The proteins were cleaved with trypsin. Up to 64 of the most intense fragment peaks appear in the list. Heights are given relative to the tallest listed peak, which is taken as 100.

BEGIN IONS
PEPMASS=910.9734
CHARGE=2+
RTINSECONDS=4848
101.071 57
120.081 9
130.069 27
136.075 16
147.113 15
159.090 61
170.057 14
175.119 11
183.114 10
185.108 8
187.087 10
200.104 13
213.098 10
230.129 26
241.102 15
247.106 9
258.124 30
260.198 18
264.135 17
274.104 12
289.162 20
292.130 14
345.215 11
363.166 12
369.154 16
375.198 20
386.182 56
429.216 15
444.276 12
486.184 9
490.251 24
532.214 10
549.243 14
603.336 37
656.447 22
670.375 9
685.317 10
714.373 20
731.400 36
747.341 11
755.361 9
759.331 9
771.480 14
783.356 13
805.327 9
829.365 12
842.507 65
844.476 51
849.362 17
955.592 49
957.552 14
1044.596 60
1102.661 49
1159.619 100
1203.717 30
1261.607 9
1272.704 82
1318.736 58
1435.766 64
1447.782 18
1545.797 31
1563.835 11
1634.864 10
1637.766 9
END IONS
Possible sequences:
#1 WAQYLDSLLQLDDLK | high
Modifications: none
Precursor mass error: -1.8 ppm
Intensity explained: 59%
Backbone bonds with an ion: 13 of 14
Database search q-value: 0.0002
Measured neutral mass: 1819.932 Da
Annotation: immonium Q 101.071, immonium Y 136.075, y1 147.113, immonium W 159.090, int. AQ 200.104, a2 230.129, b2 258.124, y2 260.198, int. QY-CO 264.135, int. QY 292.130, int. AQY 363.166, b3-NH3 369.154, b3 386.182, y4 490.251, b4-NH3 532.214, b4 549.243, y5 603.336, y6-NH3 714.373, y6 731.400, y7 844.476, y8 957.552, y9 1044.596, y10 1159.619, y11 1272.704, y12 1435.766, y13-H2O 1545.797, y13 1563.835, y14 1634.864